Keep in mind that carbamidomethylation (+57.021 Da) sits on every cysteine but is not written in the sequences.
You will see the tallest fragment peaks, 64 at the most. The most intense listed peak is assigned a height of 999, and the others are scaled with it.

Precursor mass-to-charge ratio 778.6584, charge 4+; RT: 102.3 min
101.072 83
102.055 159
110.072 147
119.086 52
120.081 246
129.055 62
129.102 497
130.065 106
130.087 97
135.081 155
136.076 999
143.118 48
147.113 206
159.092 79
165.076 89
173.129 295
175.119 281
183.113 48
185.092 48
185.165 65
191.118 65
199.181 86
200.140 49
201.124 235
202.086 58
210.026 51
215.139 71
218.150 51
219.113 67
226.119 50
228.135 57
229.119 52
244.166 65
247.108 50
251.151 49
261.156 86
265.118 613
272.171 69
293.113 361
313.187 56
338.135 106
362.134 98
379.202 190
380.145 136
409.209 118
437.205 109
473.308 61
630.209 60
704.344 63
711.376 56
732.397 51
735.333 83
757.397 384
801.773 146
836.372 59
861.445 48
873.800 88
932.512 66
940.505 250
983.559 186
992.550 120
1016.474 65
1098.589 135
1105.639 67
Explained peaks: 175.119 (y1), 757.397 (y6), 379.202 (y6^2+), 983.559 (y8), 1098.589 (y9), 801.773 (y21^3+), 873.800 (y23^3+), 940.505 (y25^3+), 293.113 (b2), 380.145 (b3), 362.134 (b3-18), 265.118 (a2), 173.129 (SL-28 internal), 183.113 (SL-18 internal), 185.092 (PS internal), 201.124 (SL internal), 215.139 (LT internal), 229.119 (LD internal), 251.151 (LH internal), 313.187 (PSK internal), 101.072 (Imm-Q), 102.055 (Imm-E), 110.072 (Imm-H), 136.076 (Imm-Y)
Proposed peptides: {"YESLTDPSKLDSGKELHIN[Deamidated]LIPNKQDR": "90%"}
Modified residues: deamidation on N19; Formula: C135H219N37O47; Error: +5.2 ppm; Matched intensity: 58%; Precursor neutral mass: 3110.604 Da; Order not shown by the fragments: Y1-E2, T5-D6, P7-I18, P22-D26

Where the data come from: The analysed material came from Homo sapiens. Sample details: strain: primary erythroid progenitor (CFU-E) cells; material: whole cell lysate; clinical group: healthy donor; treatment: unstimulated, growth factor deprived; method: label-free LC-MS/MS, Q Exactive. Protein cleavage by trypsin. Fragmentation = HCD.